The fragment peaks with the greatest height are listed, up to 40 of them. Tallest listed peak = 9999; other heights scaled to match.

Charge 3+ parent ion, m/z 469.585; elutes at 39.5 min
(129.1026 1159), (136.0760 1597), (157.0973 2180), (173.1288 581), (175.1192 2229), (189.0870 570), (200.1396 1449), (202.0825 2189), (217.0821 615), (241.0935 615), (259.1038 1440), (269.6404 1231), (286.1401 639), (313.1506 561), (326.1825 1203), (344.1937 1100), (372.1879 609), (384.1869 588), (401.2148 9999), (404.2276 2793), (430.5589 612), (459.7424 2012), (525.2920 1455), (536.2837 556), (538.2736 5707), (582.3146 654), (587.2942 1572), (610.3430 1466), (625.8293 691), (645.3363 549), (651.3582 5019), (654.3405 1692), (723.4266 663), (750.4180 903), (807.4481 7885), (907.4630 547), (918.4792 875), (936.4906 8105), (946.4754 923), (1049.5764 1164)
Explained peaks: y1 (175.1192); y3 (401.2148); y4 (538.2736); y4(2+) (269.6404); y5 (651.3582); y5(2+) (326.1825); y7 (807.4481); y7(2+) (404.2276); y8 (936.4906); y9 (1049.5764); y9(2+) (525.2920); y10(2+) (582.3146); y11(2+) (625.8293); y12(2+) (654.3405); b2 (157.0973); y3-NH3 (384.1869); y8-H2O (918.4792); y8-H2O(2+) (459.7424); y12-H2O(2+) (645.3363); a2 (129.1026); internal-SN (202.0825); internal-GSN-H2O (241.0935); internal-GSN (259.1038); internal-EGV (286.1401); internal-GSNI (372.1879)
Proposed peptide: VGSNIEGVLHPER (very strong)
Calculated monoisotopic mass: 1405.7314 Da; Share of listed intensity explained: 82%; Bond coverage: 10 of 12; Specificity: one end was not made by the enzyme

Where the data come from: In terms of species, the sample is from Moorella thermoacetica ATCC 39073. Proteins extracted with 1% SDS and 8 M urea, sonicated, trypsin digested, C18 spin column cleanup; EASY-nano-LC 1200 coupled to Orbitrap Fusion Lumos, DDA, label-free. The sample: strain: ATCC 39073. Digestion was done with trypsin. Instrument: Orbitrap Fusion Lumos; fragmentation: HCD.